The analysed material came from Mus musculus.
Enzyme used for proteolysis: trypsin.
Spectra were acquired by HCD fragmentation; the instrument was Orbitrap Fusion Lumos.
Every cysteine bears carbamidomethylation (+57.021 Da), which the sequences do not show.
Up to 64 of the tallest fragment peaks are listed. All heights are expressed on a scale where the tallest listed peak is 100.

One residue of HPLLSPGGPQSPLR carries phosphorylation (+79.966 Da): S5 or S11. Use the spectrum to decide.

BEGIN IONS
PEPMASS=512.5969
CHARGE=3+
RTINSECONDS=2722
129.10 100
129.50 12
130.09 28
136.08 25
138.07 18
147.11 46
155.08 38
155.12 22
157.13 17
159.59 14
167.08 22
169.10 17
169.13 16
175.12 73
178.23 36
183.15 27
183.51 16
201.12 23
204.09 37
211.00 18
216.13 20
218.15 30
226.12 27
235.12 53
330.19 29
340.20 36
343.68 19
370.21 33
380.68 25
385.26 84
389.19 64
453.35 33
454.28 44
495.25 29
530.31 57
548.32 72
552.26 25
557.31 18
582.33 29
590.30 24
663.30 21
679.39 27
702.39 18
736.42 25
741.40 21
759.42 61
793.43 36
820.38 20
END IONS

Modification site S11, peptide HPLLSPGGPQS(ph)PLR. The assignment to S11 agrees with y6^2 at 389.19, b5 at 548.32 and b8 at 759.42, while the assignment to S5 does not.

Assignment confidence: very strong
Marked peaks: PG internal 155.08; y1 175.12; LS internal 201.12; PQ internal 226.12; b2 235.12; b3-H2O 330.19; y6-H3PO4^2 340.20; y6-NH3^2 380.68; y3 385.26; y6^2 389.19; y4-H3PO4 454.28; b5-H2O 530.31; b5 548.32; y4 552.26; y5-H3PO4 582.33; y6-H3PO4 679.39; b7 702.39; y7-H3PO4 736.42; b8-H2O 741.40; b8 759.42; y8-H3PO4 793.43